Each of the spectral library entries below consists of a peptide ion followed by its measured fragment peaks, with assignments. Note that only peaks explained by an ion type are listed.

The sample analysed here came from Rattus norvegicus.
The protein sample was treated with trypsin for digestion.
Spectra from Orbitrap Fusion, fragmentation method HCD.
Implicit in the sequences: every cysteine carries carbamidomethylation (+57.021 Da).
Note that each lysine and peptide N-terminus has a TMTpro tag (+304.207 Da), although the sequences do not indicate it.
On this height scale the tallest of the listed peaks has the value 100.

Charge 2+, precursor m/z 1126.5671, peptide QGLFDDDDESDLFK
120.081 (13%) "immonium F" / 305.214 (51%) "whole tag" / 405.279 (22%) "a1" / 433.273 (68%) "b1" / 451.320 (100%) "y1" / 490.295 (48%) "b2" / 575.384 (40%) "a3" / 598.388 (43%) "y2" / 603.378 (39%) "b3" / 711.472 (37%) "y3" /
722.453 (14%) "a4" / 750.446 (20%) "b4" / 865.474 (21%) "b5" / 980.495 (13%) "b6" / 1095.522 (10%) "b7" / 1210.550 (20%) "b8" / 1541.652 (16%) "b11"
Confidence: 99%

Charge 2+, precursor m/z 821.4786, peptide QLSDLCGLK
305.215 (41%) "whole tag" / 405.278 (26%) "a1" / 433.273 (100%) "b1" / 451.320 (80%) "y1" / 518.362 (11%) "a2" / 546.357 (23%) "b2" / 564.404 (12%) "y2" / 621.426 (26%) "y3" / 633.389 (12%) "b3" / 748.417 (72%) "b4" /
781.456 (19%) "y4" / 861.501 (19%) "b5" / 894.541 (27%) "y5" / 1021.529 (9%) "b6" / 1078.545 (12%) "b7" / 1096.597 (7%) "y7" / 1163.639 (7%) "a8" / 1191.637 (14%) "b8" / 1209.686 (6%) "y8"
Confidence: 99%

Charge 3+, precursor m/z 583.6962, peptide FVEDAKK
120.081 (14%) "immonium F" / 305.215 (71%) "whole tag" / 424.288 (36%) "a1" / 451.320 (100%) "y1" / 452.283 (84%) "b1" / 477.834 (41%) "y3^2" / 523.357 (12%) "a2" / 551.352 (40%) "b2" / 680.395 (30%) "b3" / 795.421 (73%) "b4" /
866.460 (18%) "b5"
Confidence: 99%

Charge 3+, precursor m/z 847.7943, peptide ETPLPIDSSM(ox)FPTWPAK
120.081 (10%) "immonium F" / 159.092 (13%) "immonium W" / 183.149 (11%) "int PL-CO" / 211.144 (9%) "int PL" / 305.214 (20%) "whole tag" / 326.171 (27%) "int PID" / 406.262 (9%) "a1" / 413.203 (8%) "int PIDS" / 434.257 (36%) "b1" / 451.320 (84%) "y1" /
517.294 (6%) "b2-H2O" / 522.357 (16%) "y2" / 535.305 (39%) "b2" / 619.410 (100%) "y3" / 717.447 (19%) "a4" / 745.441 (70%) "b4" / 805.489 (12%) "y4" / 1003.588 (11%) "y6" / 1070.604 (9%) "b7"
Confidence: 90%